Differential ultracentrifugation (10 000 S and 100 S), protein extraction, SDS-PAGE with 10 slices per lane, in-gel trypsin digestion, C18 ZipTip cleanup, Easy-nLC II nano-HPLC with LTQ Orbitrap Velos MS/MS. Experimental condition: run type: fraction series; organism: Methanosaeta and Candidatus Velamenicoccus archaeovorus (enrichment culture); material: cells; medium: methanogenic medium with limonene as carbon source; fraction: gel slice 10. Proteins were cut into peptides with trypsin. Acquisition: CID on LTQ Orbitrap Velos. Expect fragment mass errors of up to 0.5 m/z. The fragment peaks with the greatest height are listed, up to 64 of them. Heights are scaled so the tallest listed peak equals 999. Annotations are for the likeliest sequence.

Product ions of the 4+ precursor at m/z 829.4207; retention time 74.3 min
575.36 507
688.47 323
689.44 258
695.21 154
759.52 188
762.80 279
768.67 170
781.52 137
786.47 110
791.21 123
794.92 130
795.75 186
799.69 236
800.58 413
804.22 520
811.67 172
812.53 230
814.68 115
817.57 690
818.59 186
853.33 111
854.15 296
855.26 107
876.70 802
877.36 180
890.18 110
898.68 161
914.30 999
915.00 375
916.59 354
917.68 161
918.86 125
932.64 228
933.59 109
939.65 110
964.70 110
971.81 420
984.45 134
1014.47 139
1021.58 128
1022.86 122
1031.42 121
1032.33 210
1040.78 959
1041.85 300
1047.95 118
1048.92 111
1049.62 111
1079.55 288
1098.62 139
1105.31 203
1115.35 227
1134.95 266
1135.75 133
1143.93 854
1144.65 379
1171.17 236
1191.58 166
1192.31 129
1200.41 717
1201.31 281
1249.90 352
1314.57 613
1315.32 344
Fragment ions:
| m/z | ion |
|---|---|
| 575.36 | y5 |
| 688.47 | y6 |
| 695.21 | b13^2 |
| 768.67 | b14^2 |
| 804.22 | b15^2 |
| 817.57 | y7 |
| 818.59 | y7 isotope |
| 916.59 | y8 |
| 917.68 | y8 isotope |
| 1115.35 | b20^2 |
| 1143.93 | b21^2 |
| 1200.41 | b22^2 |
| 1249.90 | b23^2 |
| 1314.57 | b24^2 |
Proposed peptide: TTYLNPGSPTDKIFAPYNTFGIVEIN[+0.9840]GDLR
Chance of being right: 80%
Precursor neutral mass: 3313.654 Da